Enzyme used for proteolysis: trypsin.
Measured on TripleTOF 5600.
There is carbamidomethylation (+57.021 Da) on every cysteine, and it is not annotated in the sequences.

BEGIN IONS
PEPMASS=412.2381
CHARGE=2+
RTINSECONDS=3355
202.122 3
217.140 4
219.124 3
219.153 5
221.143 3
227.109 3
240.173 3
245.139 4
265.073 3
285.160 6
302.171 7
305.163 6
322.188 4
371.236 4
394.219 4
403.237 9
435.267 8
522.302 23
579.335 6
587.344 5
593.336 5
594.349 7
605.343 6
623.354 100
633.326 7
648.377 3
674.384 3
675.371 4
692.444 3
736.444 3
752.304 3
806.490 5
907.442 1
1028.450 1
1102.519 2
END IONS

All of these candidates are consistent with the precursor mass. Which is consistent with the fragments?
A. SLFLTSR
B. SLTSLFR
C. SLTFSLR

SLTSLFR, option B. Totals of matched b and y ions: 2 for A, 6 for B and 4 for C.

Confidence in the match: 99%
Identified fragments:
302.171  b_3+
305.163  y_2-NH3+
322.188  y_2+
403.237  precursor-H2O++
435.267  y_3+
522.302  y_4+
605.343  y_5-H2O+
623.354  y_5+
736.444  y_6+